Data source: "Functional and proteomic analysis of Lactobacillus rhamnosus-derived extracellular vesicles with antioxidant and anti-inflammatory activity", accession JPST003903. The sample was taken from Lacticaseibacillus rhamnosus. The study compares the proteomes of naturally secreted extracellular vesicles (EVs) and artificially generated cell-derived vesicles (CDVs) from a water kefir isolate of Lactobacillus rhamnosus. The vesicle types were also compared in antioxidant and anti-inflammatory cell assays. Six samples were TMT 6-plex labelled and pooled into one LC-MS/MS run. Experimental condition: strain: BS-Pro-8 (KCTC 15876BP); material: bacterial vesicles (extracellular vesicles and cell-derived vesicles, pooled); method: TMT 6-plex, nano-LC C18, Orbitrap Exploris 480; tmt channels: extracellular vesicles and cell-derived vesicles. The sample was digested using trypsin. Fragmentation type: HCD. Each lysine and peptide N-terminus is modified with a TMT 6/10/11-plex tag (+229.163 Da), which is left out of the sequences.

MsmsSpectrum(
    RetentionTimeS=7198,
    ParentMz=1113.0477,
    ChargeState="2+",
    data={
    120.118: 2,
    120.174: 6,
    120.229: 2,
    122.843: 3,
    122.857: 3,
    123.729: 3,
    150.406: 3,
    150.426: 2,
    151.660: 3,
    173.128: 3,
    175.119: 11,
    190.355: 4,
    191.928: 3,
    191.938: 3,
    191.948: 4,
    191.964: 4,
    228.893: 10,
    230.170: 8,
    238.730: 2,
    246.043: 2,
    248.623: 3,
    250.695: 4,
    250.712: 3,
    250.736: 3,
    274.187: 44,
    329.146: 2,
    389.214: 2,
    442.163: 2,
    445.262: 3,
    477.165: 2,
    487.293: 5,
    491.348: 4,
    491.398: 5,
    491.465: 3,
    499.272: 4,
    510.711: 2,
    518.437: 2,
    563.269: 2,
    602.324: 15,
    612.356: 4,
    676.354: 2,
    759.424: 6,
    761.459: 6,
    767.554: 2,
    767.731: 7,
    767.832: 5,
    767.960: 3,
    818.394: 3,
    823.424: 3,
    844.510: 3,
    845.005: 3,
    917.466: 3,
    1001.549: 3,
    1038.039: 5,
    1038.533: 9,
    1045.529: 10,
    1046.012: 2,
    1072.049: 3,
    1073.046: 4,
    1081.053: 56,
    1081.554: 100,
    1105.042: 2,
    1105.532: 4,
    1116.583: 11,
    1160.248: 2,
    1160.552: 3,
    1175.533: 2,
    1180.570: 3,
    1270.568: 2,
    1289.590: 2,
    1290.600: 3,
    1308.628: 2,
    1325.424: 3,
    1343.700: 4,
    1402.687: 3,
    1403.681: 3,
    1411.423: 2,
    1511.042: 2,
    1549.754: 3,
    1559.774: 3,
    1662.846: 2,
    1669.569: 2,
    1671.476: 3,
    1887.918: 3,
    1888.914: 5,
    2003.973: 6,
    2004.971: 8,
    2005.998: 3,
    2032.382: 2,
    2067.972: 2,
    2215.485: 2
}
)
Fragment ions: 175.119 y1; 230.170 intact tag; 274.187 y2; 329.146 int(DVN); 389.214 y3; 499.272 b3-64; 563.269 b3; 602.324 y5; 612.356 b4-64; 676.354 b4; 759.424 b5-64; 818.394 y7; 823.424 b5; 917.466 y8; 1001.549 b7-64; 1045.529 y9; 1081.053 parent-64^2; 1081.554 parent-64^2 isotope; 1116.583 b8-64; 1160.552 y10; 1180.570 b8; 1289.590 y11; 1308.628 b9; 1343.700 b10-64; 1402.687 y12; 1403.681 y12 isotope; 1549.754 y13; 1559.774 b12-64; 1662.846 y14; 1887.918 b15-64; 1888.914 b15-64 isotope
Ranked matches: {"GM[+15.9949]ELFLEDQVTDVNDVR": "confident"}
Mods: oxidation on M2 | Molecular formula: C92[13C]4H154N23[15N]O34S | Monoisotopic mass: 2224.0885 Da | Error: -3.4 ppm | Observed mass: 2224.081 Da